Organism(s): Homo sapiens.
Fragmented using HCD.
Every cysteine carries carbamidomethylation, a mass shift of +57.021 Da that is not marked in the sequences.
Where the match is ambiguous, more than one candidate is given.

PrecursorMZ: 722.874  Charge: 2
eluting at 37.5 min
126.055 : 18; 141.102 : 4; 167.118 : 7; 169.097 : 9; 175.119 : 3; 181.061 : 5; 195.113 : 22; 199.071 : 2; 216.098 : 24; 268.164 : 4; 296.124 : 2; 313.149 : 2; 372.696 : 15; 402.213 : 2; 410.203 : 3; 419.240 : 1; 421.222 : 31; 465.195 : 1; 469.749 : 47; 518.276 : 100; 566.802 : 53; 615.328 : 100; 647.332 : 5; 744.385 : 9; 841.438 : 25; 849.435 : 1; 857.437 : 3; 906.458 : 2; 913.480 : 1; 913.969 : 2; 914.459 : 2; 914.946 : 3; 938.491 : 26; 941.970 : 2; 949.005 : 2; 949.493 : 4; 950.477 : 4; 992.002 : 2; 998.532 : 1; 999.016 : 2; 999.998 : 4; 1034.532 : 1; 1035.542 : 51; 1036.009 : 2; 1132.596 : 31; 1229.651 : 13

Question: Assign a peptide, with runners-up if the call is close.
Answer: SQPPPPPPPMPFR [99%]

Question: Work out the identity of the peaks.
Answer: int. PP-CO = 167.12, y1 = 175.12, int. PP = 195.11, b2-NH3 = 199.07, b2 = 216.10, b3-NH3 = 296.12, b3 = 313.15, y6²⁺ = 372.70, y3-NH3 = 402.21, b4 = 410.20, y3 = 419.24, y7²⁺ = 421.22, y8²⁺ = 469.75, y9²⁺ = 518.28, y10²⁺ = 566.80, y11²⁺ = 615.33, y5 = 647.33, y6 = 744.39, y7 = 841.44, y8 = 938.49, y9 = 1035.54, y10 = 1132.60, y11 = 1229.65

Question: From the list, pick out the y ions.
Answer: y1, y3, y5, y6, y7, y8, y9, y10 and y11.